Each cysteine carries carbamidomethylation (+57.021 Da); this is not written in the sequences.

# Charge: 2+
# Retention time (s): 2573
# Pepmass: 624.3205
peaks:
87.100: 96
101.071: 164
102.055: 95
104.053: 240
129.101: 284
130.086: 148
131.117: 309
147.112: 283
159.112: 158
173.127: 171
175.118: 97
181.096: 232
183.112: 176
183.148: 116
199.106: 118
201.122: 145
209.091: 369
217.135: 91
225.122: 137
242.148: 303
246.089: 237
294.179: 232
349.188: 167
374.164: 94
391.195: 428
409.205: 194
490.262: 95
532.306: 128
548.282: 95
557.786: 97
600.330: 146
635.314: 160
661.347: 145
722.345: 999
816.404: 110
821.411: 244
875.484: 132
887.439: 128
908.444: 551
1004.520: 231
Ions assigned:
147.112,y1
349.188,y3
548.282,y5
635.314,y6
722.345,y7
821.411,y8
908.444,y9
129.101,y1-H2O
130.086,y1-NH3
201.122,y2-NH3
209.091,b2-H2O
409.205,b4-H2O
102.055,a1
199.106,a2
374.164,int SSAQ
101.071,imm. Q
104.053,imm. M
Sequence: EPISVSSAQMAK
Reliability: 0.99
Other contenders: none close
PTMs: none | Chemical formula: C52H90N14O19S | Error: +3.0 ppm | Backbone bonds with an ion: 7 of 11 | Neutral mass: 1246.626 Da

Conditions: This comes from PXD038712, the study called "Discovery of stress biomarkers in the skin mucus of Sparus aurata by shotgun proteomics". Sample source (organism): Sparus aurata. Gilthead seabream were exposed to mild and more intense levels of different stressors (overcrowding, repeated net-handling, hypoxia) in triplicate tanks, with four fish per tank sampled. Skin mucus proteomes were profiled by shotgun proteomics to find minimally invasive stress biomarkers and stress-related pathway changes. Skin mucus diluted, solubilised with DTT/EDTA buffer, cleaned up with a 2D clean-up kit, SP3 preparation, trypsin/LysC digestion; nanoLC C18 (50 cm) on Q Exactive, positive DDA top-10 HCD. The enzyme used for digestion was trypsin. Measurements were performed with Q Exactive as the instrument.